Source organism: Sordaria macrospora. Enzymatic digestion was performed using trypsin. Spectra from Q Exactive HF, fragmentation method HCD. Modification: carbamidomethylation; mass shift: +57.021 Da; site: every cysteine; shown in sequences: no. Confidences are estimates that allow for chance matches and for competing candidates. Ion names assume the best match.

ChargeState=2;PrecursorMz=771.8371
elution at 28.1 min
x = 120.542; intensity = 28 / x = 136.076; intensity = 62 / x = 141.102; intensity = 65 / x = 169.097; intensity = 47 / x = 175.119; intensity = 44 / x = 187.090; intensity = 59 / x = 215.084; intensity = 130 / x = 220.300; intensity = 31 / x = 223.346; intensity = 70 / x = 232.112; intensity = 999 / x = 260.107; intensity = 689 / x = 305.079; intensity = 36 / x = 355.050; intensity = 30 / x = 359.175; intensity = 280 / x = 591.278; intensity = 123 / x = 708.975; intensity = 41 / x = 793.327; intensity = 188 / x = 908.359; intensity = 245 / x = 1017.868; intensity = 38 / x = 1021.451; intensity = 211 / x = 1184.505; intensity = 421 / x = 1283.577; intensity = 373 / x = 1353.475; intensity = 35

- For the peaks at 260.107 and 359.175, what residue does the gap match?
  Subtraction gives 99.068, which matches the residue mass of valine (V) (99.068).

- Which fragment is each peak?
  - 175.119: y1 +R
- 591.278: y5
- 793.327: y7 +SD
- 908.359: y8 +D
- 1021.451: y9 +L
- 1184.505: y10 +Y
- 1283.577: y11 +V
- 260.107: b2 +CV
- 359.175: b3 +V
- 232.112: a2
- 136.076: imm(Y)

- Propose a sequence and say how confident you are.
  CVVYLDSDEEASR
Certainty: strong, 90%